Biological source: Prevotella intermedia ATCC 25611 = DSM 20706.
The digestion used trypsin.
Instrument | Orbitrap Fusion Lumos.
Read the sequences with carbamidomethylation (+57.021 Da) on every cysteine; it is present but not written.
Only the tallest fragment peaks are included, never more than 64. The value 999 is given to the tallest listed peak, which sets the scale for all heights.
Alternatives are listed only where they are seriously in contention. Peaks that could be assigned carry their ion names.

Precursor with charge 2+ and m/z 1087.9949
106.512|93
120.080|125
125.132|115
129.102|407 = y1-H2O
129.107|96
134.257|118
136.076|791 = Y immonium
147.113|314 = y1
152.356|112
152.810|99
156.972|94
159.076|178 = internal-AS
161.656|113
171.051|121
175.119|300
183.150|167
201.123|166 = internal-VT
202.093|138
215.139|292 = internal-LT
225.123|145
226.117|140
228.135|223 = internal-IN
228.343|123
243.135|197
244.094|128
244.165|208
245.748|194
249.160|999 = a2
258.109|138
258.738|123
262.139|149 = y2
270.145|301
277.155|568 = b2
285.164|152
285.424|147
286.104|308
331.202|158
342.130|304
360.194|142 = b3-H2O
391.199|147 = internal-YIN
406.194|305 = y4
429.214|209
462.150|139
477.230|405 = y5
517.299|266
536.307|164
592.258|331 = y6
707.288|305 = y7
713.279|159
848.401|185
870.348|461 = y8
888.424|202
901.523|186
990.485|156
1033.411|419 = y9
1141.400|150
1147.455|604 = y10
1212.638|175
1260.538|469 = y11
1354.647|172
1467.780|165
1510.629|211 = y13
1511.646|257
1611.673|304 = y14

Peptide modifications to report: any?
No, none to report.

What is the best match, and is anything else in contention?
YLTSVTSYINYYDDASGDK
Reliability: very high

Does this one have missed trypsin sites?
There are none.

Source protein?
Por secretion system protein (CLI71_05985, A0A2A6EFE2), residues 732 to 750 (other genes whose proteins hold it: 9).

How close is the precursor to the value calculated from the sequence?
We calculate m/z 1087.9919, so the error is +2.8 ppm.